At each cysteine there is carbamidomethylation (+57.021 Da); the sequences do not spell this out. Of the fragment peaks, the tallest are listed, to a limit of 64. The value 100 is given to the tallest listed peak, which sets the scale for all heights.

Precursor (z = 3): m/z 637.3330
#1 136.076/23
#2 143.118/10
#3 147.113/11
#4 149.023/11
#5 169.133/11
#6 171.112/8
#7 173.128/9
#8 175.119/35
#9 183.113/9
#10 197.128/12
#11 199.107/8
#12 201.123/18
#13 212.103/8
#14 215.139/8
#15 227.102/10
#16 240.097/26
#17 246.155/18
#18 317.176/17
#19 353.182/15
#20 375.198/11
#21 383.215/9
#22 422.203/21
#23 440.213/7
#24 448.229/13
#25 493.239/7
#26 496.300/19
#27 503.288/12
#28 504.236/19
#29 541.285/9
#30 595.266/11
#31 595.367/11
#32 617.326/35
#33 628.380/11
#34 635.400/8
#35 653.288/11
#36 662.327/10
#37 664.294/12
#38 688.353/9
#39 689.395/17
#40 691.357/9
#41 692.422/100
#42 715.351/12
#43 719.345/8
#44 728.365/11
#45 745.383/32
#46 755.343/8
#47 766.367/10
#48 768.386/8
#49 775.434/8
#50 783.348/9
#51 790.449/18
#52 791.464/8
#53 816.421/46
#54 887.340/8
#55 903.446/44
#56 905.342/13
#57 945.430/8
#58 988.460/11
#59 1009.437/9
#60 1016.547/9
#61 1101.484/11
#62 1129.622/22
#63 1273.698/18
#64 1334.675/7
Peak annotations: 692.422 = y6; 175.119 = y1; 136.076 = imm Y; 496.300 = y4; 246.155 = y2; 595.367 = y5; 1101.484 = b10-H2O; 383.215 = y3
Possible identities:
  EYSHSSVDLTVPVLHAR (0.90)
Mods: none; Chemical formula: C84H132N24O27; Matched intensity: 23%; Cleavages seen: 6 of 16; From protein: NADH dehydrogenase [ubiquinone] 1 alpha subcomplex subunit 6 (c4297_g1_i1, A0A146MHS2); Order not shown by the fragments: E1-V11

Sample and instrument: The sample originates from Schistosoma mansoni. Experimental condition: material: male head; time: adult, 45 days after mouse infection; sex: male. Enzyme used for proteolysis: trypsin.